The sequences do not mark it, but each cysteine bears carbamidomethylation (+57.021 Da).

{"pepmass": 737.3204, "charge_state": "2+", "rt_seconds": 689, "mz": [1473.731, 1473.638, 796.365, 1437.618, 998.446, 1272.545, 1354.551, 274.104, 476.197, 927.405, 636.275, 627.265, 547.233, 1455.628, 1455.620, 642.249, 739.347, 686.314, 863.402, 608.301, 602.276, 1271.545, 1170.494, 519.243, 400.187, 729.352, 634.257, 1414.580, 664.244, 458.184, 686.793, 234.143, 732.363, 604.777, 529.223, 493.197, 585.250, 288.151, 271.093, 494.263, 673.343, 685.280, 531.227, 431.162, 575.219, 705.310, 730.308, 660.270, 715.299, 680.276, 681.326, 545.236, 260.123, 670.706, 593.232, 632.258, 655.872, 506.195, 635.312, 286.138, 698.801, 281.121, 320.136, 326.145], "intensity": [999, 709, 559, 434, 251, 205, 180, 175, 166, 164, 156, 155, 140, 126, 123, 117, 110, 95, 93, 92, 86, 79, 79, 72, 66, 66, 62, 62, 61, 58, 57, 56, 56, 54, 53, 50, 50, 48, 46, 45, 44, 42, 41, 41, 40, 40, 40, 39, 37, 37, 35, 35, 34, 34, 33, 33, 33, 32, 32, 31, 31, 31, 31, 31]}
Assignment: TTTGDAMGMNM[+15.9949]ISK
Confidence in the match: near certain, 99%
Theoretical neutral mass: 1472.6309 Da; Share of listed intensity explained: 47%; Backbone bonds with an ion: 10 of 13; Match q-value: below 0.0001; Neutral mass: 1472.626 Da
Fragment ions: y2 at 234.143, int TTG at 260.123, int TGD at 274.104, b3-H2O at 286.138, b5-H2O at 458.184, b5 at 476.197, y4 at 494.263, b6-H2O at 529.223, b6 at 547.233, y5 at 608.301, y12-H2O++ at 627.265, y12++ at 636.275, b7-H2O at 660.270, y13++ at 686.793, y7-CH4SO at 732.363, y6 at 739.347, y7 at 796.365, y8-CH4SO at 863.402, y8 at 927.405, y9 at 998.446, y11 at 1170.494, y12 at 1271.545, precursor at 1473.638

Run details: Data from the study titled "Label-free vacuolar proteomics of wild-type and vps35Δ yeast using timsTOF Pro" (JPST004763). Sample from Saccharomyces cerevisiae. Sample conditions: strain: BY4741; material: isolated vacuoles; genotype: vps35 deletion; time: stationary phase. Digestion protease: trypsin. Data were collected on timsTOF Pro.